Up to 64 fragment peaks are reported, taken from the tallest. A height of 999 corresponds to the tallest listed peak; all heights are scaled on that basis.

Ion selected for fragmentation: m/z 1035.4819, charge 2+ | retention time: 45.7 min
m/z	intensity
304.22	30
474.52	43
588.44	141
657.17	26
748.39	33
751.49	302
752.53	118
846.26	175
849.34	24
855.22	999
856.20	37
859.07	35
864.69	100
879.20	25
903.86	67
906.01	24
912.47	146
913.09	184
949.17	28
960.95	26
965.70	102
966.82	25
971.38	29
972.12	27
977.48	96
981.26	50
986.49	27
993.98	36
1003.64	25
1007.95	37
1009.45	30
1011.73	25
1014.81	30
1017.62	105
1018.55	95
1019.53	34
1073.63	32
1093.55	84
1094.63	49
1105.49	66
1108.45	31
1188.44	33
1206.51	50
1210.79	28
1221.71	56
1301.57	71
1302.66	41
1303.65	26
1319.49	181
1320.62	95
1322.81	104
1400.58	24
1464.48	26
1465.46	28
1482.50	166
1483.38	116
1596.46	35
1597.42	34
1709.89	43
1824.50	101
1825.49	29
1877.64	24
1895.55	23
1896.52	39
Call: VFDPEC(cam)TQQTIYNEVAR
Probability: 0.99
Elemental formula: C89H136N24O31S
Theoretical neutral mass: 2068.9524 Da
Error: -1.5 ppm
Share of listed intensity explained: 61%
Bonds covered: 8 of 16
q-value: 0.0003
From protein: Kinesin-like protein (Tb06.28P18.680, Q585N4)
Location: 66-82
Measured neutral mass: 2068.949 Da
Annotation:
588.44: y5+ or b5+
748.39: b6+
751.49: y6+
752.53: y6+ 13C
849.34: b7+
855.22: y14++
864.69: y7+
912.47: y15++
965.70: y8+
966.82: y8+ 13C
977.48: b8+
1093.55: y9+
1094.63: y9+ 13C
1105.49: b9+
1188.44: b10-H2O+
1206.51: b10+
1221.71: y10+
1301.57: b11-H2O+
1319.49: b11+
1320.62: b11+ 13C
1322.81: y11+
1482.50: b12+ or y12+

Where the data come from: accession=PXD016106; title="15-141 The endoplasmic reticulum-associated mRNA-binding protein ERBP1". The analysed material came from Trypanosoma brucei. The study characterises the Trypanosoma brucei ER-associated mRNA-binding protein ERBP1. Proteins co-purifying with TAP-tagged ERBP1 from bloodstream-form cells were identified by LC-MS in three independent experiments, with TAP-GFP cell lines as control. Recorded for this sample: material: bloodstream-form cells, affinity-purified protein complexes; extract: tandem affinity purification eluate. The peptides result from digestion with trypsin. Acquisition details: instrument LTQ Orbitrap, fragmentation CID. Fragment tolerance: 0.5 m/z.